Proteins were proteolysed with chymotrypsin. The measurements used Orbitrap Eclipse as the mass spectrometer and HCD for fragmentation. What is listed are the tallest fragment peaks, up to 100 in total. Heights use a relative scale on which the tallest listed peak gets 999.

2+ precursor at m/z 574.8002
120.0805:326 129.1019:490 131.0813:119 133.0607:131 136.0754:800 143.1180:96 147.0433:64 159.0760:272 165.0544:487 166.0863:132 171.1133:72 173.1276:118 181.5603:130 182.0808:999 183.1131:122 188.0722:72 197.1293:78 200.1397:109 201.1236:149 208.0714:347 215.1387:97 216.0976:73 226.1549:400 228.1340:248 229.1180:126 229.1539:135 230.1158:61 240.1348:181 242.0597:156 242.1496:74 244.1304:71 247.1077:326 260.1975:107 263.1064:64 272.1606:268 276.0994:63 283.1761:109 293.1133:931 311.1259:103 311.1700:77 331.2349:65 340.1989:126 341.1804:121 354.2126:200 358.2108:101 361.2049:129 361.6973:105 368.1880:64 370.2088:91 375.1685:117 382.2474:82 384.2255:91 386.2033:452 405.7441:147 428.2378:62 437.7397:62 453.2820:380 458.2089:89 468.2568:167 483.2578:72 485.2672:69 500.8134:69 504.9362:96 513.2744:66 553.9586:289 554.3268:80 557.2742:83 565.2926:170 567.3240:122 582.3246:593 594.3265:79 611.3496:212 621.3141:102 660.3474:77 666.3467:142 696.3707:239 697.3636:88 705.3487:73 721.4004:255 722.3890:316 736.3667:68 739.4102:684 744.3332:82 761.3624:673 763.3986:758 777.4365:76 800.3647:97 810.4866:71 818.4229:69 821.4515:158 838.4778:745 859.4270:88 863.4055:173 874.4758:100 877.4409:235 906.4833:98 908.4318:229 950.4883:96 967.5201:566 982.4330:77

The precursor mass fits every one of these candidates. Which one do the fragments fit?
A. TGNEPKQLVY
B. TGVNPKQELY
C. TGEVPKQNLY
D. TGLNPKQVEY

Option: D; peptide: TGLNPKQVEY.

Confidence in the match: near certain
Identified fragments: 182.0808 = y1, 293.1133 = y2-H2O, 136.0754 = imm(Y), 763.3986 = y6, 838.4778 = b8, 739.4102 = b7, 582.3246 = internal PKQVE, 967.5201 = b9, 386.2033 = b4, 226.1549 = internal PK, 453.2820 = internal LNPK, 722.3890 = b7-NH3, 159.0760 = b2, 272.1606 = b3, 721.4004 = b7-H2O, 228.1340 = internal LN, 877.4409 = y7, 611.3496 = b6, 354.2126 = internal PKQ, 468.2568 = internal NPKQ, 821.4515 = b8-NH3, 201.1236 = internal VE-CO, 666.3467 = y5, 361.2049 = b7-H2O++, 229.1180 = internal VE, 340.1989 = internal NPK, 131.0813 = a2, 200.1397 = internal LN-CO, 361.6973 = b7-NH3++, 311.1259 = y2, 358.2108 = a4, 950.4883 = b9-NH3, 143.1180 = internal GL-CO, 370.2088 = b7++, 859.4270 = y7-H2O, 594.3265 = b6-NH3, 483.2578 = b5, 171.1133 = internal GL, 810.4866 = a8